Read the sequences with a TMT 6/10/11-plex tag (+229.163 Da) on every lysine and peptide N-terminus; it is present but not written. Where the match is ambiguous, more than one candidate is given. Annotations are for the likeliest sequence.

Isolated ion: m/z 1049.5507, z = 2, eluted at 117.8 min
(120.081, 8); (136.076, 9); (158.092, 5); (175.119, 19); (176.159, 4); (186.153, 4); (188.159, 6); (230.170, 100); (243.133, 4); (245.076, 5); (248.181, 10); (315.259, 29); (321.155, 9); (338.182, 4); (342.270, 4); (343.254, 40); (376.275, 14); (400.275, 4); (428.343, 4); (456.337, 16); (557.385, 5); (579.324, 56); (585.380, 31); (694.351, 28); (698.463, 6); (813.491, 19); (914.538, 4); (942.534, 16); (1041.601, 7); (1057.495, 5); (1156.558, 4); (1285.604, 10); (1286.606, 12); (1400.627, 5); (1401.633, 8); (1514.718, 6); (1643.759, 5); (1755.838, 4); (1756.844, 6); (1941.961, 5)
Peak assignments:
175.119  y1 +R
338.182  y2 +Y
579.324  y5 +AGL
694.351  y6 +D
1057.495  y9 +TFD
1156.558  y10 +V
1285.604  y11 +E
1400.627  y12 +D
1755.838  y15 +IEI
343.254  b1 +I
456.337  b2 +I
585.380  b3 +E
698.463  b4 +I
813.491  b5 +D
942.534  b6 +E
1041.601  b7 +V
158.092  y1-NH3
321.155  y2-NH3
315.259  a1
428.343  a2
557.385  a3
914.538  a6
243.133  int. IE
245.076  int. DE
120.081  imm. F
136.076  imm. Y
230.170  whole tag
1286.606  y11 isotope
1401.633  y12 isotope
1756.844  y15 isotope
Top candidate: IIEIDEVTFDDAGLYR
Confidence: very high
Not ruled out: none
PTMs: only the fixed ones
Calculated monoisotopic mass: 2097.0833 Da
Precursor error: +1.7 ppm
Share of listed intensity explained: 88%
Backbone bonds with an ion: 11 of 15
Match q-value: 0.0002
Species: Drosophila melanogaster
Neutral mass: 2097.087 Da
Order taken from the database: T8-D10, A12-L14

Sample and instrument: In terms of species, the sample is from Drosophila melanogaster. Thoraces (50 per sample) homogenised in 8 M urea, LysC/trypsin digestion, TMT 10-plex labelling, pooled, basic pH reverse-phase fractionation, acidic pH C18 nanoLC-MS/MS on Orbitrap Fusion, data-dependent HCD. The sample: run type: fraction series; strain: w1118; material: thorax (skeletal muscle), male; mixed conditions: age 1 week and 8 weeks; fraction: 13. For digestion, trypsin was used. Spectra from Orbitrap Fusion, fragmentation method HCD.